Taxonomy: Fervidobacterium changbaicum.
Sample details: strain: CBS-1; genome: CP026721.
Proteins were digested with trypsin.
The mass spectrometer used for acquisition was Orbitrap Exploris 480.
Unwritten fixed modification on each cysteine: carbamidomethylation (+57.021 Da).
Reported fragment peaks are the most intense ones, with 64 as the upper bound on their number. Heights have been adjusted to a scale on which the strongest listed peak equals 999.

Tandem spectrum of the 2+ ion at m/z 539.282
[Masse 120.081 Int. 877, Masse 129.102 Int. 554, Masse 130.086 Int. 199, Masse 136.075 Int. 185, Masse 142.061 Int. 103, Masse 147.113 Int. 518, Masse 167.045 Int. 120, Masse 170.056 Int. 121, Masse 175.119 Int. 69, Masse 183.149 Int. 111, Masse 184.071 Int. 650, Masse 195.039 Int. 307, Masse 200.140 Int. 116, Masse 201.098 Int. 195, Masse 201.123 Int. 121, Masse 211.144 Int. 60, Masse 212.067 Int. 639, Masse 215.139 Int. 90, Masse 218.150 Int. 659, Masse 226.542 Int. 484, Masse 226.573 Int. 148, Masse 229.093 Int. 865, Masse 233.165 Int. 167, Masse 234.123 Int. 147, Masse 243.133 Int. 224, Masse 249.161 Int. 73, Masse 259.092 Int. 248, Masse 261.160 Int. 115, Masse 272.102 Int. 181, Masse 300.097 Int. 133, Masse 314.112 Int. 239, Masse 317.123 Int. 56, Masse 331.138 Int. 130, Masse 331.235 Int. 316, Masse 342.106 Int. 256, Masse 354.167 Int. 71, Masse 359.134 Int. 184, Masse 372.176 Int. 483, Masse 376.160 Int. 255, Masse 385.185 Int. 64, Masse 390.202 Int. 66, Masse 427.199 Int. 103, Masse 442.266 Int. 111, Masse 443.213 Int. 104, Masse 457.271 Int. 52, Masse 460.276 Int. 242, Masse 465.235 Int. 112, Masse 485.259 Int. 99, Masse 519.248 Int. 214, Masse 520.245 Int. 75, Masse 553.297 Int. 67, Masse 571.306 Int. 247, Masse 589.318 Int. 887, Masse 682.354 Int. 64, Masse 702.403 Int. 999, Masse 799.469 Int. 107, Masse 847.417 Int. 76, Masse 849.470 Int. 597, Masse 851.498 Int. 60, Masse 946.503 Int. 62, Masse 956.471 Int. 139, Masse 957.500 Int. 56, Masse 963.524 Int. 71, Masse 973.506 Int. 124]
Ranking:
* NNFLEEIAK: very strong
Modifications: none | Calculated mass: 1076.5502 Da | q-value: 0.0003 | Protein's organism: Fervidobacterium changbaicum | Measured neutral mass: 1076.549 Da
What each peak is: 702.403 is y(6), 589.318 is y(5), 120.081 is immonium F, 229.093 is b(2), 218.150 is y(2), 212.067 is b(2)-NH3, 849.470 is y(7), 129.102 is y(1)-H2O, 147.113 is y(1), 372.176 is int(LEE), 331.235 is y(3), 376.160 is b(3), 259.092 is int(EE), 571.306 is y(5)-H2O, 460.276 is y(4), 243.133 is int(LE), 519.248 is int(FLEE), 130.086 is y(1)-NH3, 201.098 is a(2), 359.134 is b(3)-NH3, 233.165 is int(FL-CO), 201.123 is y(2)-NH3, 200.140 is y(2)-H2O, 261.160 is int(FL), 442.266 is y(4)-H2O, 443.213 is int(EEIA), 485.259 is int(LEEI), 215.139 is int(LE-CO), 354.167 is int(LEE-H2O), 390.202 is int(FLE)